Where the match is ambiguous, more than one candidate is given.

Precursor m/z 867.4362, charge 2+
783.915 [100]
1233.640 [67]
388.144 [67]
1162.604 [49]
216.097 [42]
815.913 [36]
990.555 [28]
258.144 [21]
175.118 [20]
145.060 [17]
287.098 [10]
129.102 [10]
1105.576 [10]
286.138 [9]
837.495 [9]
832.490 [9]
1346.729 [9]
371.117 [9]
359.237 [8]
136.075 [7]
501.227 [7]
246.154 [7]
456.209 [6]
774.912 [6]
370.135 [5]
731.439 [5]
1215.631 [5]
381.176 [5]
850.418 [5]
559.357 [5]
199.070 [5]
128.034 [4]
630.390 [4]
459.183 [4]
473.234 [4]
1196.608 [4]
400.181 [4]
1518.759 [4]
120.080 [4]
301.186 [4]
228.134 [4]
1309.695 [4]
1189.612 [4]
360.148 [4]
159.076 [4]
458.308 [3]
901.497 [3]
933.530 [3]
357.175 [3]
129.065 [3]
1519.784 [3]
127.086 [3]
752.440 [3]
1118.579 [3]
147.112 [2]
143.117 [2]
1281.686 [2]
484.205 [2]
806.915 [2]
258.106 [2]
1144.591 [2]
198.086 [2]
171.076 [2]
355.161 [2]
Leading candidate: TND[Carbamidomethyl]IAGDGTTTATVLAR (confidence 90%)
Modified residues: carbamidomethylation on D3; Error: -0.8 ppm; Bond coverage: 15 of 16; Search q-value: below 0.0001; Source protein: Mitochondria-targeted chaperonin (CPN60_1, B7FQ72); Location: 105-121; Measured neutral mass: 1732.858 Da; Stretches of unproven order: T1-N2
Fragment matches: 1233.640: y13+, 388.144: b3+, 1162.604: y12+, 216.097: b2+, 990.555: y10+, 258.144: D[Carbamidomethyl]I-CO internal, 175.118: y1+, 287.098: ND[Carbamidomethyl] internal, 1105.576: y11+, 286.138: D[Carbamidomethyl]I internal, 832.490: y8+, 1346.729: y14+, 371.117: b3-NH3+, 359.237: y3+, 501.227: b4+, 246.154: y2+, 370.135: b3-H2O+, 731.439: y7+, 1215.631: y13-H2O+, 559.357: y5+, 199.070: b2-NH3+, 630.390: y6+, 473.234: a4+, 400.181: ND[Carbamidomethyl]I internal, 1518.759: y15+, 360.148: a3+, 159.076: GT internal, 458.308: y4+, 933.530: y9+, 357.175: D[Carbamidomethyl]IA internal, 129.065: AG internal, 484.205: b4-NH3+, 1144.591: y12-H2O+, 198.086: b2-H2O+

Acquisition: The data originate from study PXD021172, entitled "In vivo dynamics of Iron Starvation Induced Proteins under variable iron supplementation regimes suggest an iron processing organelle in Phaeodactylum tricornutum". Species of origin: Phaeodactylum tricornutum. The sample: material: cells. Protein cleavage by trypsin. Spectrometer: Q Exactive Plus.